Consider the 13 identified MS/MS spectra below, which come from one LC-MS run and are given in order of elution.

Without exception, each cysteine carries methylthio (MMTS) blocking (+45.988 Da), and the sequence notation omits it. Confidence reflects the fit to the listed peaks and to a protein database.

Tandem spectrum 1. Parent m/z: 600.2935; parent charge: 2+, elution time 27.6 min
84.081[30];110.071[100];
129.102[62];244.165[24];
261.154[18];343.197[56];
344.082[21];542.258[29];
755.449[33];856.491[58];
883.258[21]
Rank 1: CGHTNQLRPK, 0.90
Backbone bonds with an ion: 3 of 9
From protein: Ubiquitin-ribosomal protein eL40A fusion protein (RPL40A, P0CH08)
Assigned peaks:
84.081  imm K-NH3
110.071  imm H
129.102  y1-H2O
244.165  y2
344.082  b3
755.449  y6
856.491  y7

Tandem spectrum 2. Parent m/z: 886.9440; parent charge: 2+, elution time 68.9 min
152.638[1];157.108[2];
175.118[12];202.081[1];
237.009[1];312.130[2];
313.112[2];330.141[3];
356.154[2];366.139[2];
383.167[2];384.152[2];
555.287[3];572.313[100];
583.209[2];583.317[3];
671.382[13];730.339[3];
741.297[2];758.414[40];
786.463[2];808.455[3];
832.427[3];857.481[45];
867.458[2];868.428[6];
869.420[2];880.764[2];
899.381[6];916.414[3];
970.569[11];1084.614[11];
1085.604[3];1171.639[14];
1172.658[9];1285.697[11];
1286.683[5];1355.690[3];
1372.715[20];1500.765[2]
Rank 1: ASNGASNSNIVSVPTGAAR, 0.99
Backbone bonds with an ion: 12 of 18
From protein: Protein LDB19 (LDB19, Q12502)
Assigned peaks:
157.108  y1-H2O
175.118  y1
202.081  int SN
312.130  b4-H2O
313.112  b4-NH3
330.141  b4
383.167  b5-H2O
384.152  b5-NH3
555.287  y6-NH3
572.313  y6
671.382  y7
758.414  y8
857.481  y9
899.381  b10-NH3
916.414  b10
970.569  y10
1084.614  y11
1171.639  y12
1285.697  y13
1355.690  y14-NH3
1372.715  y14
1500.765  y16

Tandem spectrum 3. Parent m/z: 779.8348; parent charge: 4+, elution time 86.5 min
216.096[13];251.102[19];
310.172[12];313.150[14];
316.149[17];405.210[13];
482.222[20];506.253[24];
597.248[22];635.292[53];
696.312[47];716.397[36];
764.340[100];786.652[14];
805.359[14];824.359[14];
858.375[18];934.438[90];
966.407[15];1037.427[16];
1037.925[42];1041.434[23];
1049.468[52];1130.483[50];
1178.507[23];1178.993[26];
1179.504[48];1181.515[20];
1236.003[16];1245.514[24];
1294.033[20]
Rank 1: TTQSIDNPWENDRDHEEDGIEETTER, 0.90
Backbone bonds with an ion: 12 of 25
From protein: Probable lipase MIL1 (MIL1, P43564)
Assigned peaks:
216.096  int QS
313.150  b3-H2O
316.149  int SID
405.210  y3
506.253  y4
635.292  y5
764.340  y6
824.359  y20+++
858.375  y14++
934.438  y8
1037.427  y17++
1049.468  y9
1130.483  y18++
1178.507  y10
1178.993  y19++
1179.504  y19++ iso1
1236.003  y20++

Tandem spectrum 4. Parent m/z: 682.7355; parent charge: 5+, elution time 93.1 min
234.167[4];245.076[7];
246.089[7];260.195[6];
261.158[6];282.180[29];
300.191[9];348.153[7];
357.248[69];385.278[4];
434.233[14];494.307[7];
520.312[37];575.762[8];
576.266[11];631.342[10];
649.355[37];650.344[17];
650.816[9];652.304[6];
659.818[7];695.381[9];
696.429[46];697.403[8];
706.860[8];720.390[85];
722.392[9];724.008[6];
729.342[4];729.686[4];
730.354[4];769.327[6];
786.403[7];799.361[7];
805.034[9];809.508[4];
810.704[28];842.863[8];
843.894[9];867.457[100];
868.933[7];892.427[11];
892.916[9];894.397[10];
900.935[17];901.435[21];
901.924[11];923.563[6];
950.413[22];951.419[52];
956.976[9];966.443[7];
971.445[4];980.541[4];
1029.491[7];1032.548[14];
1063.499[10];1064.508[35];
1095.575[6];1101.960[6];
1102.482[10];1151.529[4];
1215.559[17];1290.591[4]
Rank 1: VKNHLHMSSHQLKNEESGEEDIFAEYPIK, 0.90
Backbone bonds with an ion: 11 of 28
From protein: Protein ECM21 (ECM21, P38167)
Assigned peaks:
245.076  int ED
260.195  y2
261.158  int IF
348.153  int FAE
357.248  y3
434.233  y7++
520.312  y4
631.342  y5-H2O
649.355  y5
706.860  b12++
720.390  y6
729.342  b19+++
810.704  b21+++
867.457  y7
956.976  b16++
980.541  y8
1095.575  y9
1215.559  b21++

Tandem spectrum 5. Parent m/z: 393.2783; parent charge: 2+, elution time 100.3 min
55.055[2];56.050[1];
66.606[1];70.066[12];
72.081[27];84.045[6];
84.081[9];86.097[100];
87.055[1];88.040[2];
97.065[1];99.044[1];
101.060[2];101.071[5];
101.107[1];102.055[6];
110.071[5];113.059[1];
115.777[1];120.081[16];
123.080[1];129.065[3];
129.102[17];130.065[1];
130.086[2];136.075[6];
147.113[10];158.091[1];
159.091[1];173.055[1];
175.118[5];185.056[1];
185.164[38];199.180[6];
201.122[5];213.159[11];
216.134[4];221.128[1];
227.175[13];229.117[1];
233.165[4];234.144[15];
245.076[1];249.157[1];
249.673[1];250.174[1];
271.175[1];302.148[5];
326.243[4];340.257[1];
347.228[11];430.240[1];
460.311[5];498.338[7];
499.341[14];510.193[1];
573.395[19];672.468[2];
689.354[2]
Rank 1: LVLLISK, 0.99
Backbone bonds with an ion: 6 of 6
From protein: Glucose N-acetyltransferase 1 (GNT1, Q12096)
Assigned peaks:
72.081  imm V
84.081  imm K-NH3
86.097  imm L/I
101.107  imm K
129.102  y1-H2O
130.086  y1-NH3
147.113  y1
185.164  a2
199.180  int LL-CO
201.122  int IS
213.159  b2
216.134  y2-H2O
227.175  int LL
234.144  y2
326.243  b3
340.257  int LLI
347.228  y3
460.311  y4
573.395  y5
672.468  y6

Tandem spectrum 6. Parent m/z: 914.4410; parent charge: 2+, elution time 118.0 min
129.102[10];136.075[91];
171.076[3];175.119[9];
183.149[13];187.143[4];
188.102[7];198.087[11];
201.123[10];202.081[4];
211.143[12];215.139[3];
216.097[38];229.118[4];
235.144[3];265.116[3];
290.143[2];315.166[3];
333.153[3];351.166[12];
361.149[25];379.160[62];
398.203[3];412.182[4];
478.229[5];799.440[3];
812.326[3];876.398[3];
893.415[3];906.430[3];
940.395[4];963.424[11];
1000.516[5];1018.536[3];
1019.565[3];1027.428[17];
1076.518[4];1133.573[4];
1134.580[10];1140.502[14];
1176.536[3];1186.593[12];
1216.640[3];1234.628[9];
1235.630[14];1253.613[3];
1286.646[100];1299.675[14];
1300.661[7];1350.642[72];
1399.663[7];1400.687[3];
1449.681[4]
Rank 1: NTYVPILSGANM[+15.9949]NFDR, 0.99
Backbone bonds with an ion: 10 of 15
From protein: Threonine dehydratase, mitochondrial (ILV1, P00927)
Assigned peaks:
136.075  imm Y
175.119  y1
183.149  int PI-CO
188.102  a2
198.087  b2-H2O
201.123  int LS
211.143  int PI
216.097  b2
265.116  int TY
290.143  y2
351.166  a3
361.149  b3-H2O
379.160  b3
478.229  b4
812.326  y6
876.398  y8-CH4SO
940.395  y8
963.424  y9-CH4SO
1027.428  y9
1140.502  y10
1253.613  y11
1286.646  y12-CH4SO
1350.642  y12

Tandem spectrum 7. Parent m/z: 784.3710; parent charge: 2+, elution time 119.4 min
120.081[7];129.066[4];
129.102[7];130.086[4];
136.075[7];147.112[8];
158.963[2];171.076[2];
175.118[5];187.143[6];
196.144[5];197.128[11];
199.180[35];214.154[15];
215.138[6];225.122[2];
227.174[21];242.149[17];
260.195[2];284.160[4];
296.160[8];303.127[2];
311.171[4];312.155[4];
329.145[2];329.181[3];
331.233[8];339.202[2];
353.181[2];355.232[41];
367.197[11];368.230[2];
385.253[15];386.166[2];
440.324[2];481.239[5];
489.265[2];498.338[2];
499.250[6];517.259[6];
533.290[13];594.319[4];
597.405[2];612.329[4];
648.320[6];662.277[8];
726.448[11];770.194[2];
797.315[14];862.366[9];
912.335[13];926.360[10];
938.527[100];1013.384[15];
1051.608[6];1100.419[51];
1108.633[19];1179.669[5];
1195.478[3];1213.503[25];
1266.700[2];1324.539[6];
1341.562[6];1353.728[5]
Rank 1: LLQISTDCDSDALK, 0.99
Backbone bonds with an ion: 11 of 13
From protein: Histidine biosynthesis trifunctional protein (HIS4, P00815)
Assigned peaks:
129.102  y1-H2O
130.086  y1-NH3
147.112  y1
199.180  a2
214.154  int LQ-CO
227.174  b2
242.149  int LQ
260.195  y2
311.171  int QIS-H2O
329.181  int QIS
331.233  y3
355.232  b3
533.290  y5
648.320  y6
662.277  y12-H2O++
797.315  y7
912.335  y8
1013.384  y9
1100.419  y10
1213.503  y11
1324.539  y12-NH3
1341.562  y12

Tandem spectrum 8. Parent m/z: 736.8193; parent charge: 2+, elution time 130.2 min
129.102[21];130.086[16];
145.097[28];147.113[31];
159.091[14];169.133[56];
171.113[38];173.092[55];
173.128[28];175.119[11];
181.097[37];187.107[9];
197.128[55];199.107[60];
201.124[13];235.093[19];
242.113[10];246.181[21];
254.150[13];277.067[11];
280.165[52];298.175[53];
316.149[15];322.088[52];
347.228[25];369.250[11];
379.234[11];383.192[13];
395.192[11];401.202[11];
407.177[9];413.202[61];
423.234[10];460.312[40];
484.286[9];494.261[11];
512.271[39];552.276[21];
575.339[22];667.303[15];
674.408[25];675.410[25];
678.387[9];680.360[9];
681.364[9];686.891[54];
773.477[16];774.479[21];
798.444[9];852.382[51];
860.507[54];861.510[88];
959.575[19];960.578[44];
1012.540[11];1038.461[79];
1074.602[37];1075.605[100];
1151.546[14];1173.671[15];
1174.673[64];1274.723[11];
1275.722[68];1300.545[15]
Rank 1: TACIWNADEFTR, 0.99
Backbone bonds with an ion: 8 of 11
From protein: Pentafunctional AROM polypeptide (ARO1, P08566)
Assigned peaks:
145.097  a2
159.091  imm W
173.092  b2
175.119  y1
322.088  b3
423.234  y3
552.276  y4
667.303  y5
852.382  y7
1038.461  y8
1151.546  y9
1300.545  y10

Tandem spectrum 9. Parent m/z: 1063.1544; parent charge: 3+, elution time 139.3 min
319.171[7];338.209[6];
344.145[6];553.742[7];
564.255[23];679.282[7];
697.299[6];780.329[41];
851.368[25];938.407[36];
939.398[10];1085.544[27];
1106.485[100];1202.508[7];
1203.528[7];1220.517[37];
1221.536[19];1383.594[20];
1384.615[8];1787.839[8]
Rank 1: [-17.0265]-QLLDDEKIFSQTTNSTYNPASATDNMSGR, 0.90
Backbone bonds with an ion: 12 of 28
From protein: Nucleoporin NUP192 (NUP192, P47054)
Assigned peaks:
319.171  y3
338.209  b3
344.145  int LDD
553.742  y11++
564.255  y5
679.282  y6
697.299  b6
780.329  y7
851.368  y8
938.407  y9
1085.544  b9
1106.485  y11
1202.508  y12-H2O
1203.528  y12-NH3
1220.517  y12
1383.594  y13
1787.839  b16-NH3

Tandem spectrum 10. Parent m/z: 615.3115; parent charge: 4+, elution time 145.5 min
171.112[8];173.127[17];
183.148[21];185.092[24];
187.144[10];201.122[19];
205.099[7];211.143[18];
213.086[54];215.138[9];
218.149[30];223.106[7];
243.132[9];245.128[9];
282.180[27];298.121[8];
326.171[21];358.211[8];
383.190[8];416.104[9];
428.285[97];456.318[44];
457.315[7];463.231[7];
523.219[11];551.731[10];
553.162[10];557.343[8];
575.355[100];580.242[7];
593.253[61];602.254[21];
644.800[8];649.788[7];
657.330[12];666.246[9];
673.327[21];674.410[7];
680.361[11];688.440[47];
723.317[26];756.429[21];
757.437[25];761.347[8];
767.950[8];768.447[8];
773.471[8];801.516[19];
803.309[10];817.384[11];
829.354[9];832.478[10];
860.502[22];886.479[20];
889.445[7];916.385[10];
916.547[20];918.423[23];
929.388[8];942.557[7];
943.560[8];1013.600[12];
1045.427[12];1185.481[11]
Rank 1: CEHHLHLEGTLEPDLLFPLAK, 0.99
Backbone bonds with an ion: 15 of 20
From protein: Adenine deaminase (AAH1, P53909)
Assigned peaks:
183.148  int PL-CO
185.092  int PD-CO
187.144  int TL-CO
201.122  y2-NH3
211.143  int PL
213.086  int PD
215.138  int TL
218.149  y2
243.132  int LE
245.128  int FP
282.180  int PLA
326.171  int PDL
358.211  int LFP
416.104  b3
428.285  y4
523.219  b8++
551.731  b9++
553.162  b4
575.355  y5
593.253  b10-H2O++
602.254  b10++
649.788  b11-H2O++
666.246  b5
688.440  y6
723.317  b12++
801.516  y7
803.309  b6
829.354  b14++
916.385  b7
916.547  y8
1013.600  y9
1045.427  b8
1185.481  b10-H2O

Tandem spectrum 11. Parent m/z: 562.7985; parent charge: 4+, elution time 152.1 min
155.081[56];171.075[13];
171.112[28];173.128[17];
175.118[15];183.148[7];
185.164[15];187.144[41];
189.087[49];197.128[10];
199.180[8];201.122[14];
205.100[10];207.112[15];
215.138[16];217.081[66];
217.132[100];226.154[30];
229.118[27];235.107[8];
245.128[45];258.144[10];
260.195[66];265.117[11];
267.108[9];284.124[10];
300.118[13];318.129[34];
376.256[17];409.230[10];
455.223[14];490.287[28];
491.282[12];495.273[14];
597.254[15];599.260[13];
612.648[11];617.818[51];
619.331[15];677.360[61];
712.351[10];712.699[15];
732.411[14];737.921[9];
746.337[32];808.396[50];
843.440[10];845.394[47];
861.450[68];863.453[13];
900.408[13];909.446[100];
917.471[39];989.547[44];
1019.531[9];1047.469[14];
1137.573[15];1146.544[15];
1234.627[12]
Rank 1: LGPFPKDEEFVKEIETELK, 0.90
Backbone bonds with an ion: 8 of 18
From protein: SAGA complex/transcription factor TFIID complex subunit TAF5 (TAF5, P38129)
Assigned peaks:
171.112  b2
260.195  y2
490.287  y4
495.273  y8++
619.331  y5
732.411  y6
746.337  int PKDEEF
843.440  y7-H2O
861.450  y7
917.471  y15++
989.547  y8

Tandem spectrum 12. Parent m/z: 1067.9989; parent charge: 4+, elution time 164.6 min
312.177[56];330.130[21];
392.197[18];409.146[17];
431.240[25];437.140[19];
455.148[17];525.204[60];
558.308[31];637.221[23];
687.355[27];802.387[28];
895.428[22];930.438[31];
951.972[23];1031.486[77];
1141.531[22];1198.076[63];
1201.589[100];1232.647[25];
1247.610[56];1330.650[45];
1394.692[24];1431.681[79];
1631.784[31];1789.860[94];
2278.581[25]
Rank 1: ENNNAEFNAYHTLTAEEAAEFIGTSLTEGLTQDEFVHR, 0.90
Backbone bonds with an ion: 12 of 37
From protein: Sodium/potassium exporting P-type ATPase 1 (ENA1, P13587)
Assigned peaks:
312.177  y2
330.130  int AEE
455.148  b4-NH3
525.204  b5-H2O
558.308  y4
687.355  y5
802.387  y6
895.428  y16++
930.438  y7
951.972  y17++
1031.486  y8
1201.589  y10
1330.650  y11
1431.681  y12
1631.784  y14
1789.860  y16

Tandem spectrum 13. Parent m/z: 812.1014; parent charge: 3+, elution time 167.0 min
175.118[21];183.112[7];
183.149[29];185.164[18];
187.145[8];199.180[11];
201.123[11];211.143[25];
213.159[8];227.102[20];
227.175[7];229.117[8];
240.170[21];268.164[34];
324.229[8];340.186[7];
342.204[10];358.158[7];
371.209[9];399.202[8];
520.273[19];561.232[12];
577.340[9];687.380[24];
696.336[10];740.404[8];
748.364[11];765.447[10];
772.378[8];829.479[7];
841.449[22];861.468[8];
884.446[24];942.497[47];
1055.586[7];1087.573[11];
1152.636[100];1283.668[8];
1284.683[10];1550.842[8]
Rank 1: AAGM[+15.9949]DVPIIPGIMPITTYAAFLR, 0.90
Backbone bonds with an ion: 10 of 22
From protein: Methylenetetrahydrofolate reductase 2 (MET13, P53128)
Assigned peaks:
175.118  y1
183.149  int PI-CO
199.180  int II-CO
211.143  int PI
227.175  int II
268.164  int IPG
399.202  int PGIM
561.232  b6
577.340  y5
740.404  y6
841.449  y7
884.446  b9
942.497  y8
1055.586  y9
1152.636  y10
1283.668  y11
1284.683  y11 iso1
1550.842  y14

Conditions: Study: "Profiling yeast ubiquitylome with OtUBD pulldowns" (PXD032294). Source organism: Saccharomyces cerevisiae. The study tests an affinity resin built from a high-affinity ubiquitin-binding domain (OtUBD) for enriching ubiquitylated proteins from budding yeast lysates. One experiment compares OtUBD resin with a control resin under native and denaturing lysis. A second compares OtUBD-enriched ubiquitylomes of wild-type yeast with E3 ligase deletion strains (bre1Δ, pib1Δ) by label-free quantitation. The proteins underwent trypsin digestion. The instrument in this experiment was Q Exactive.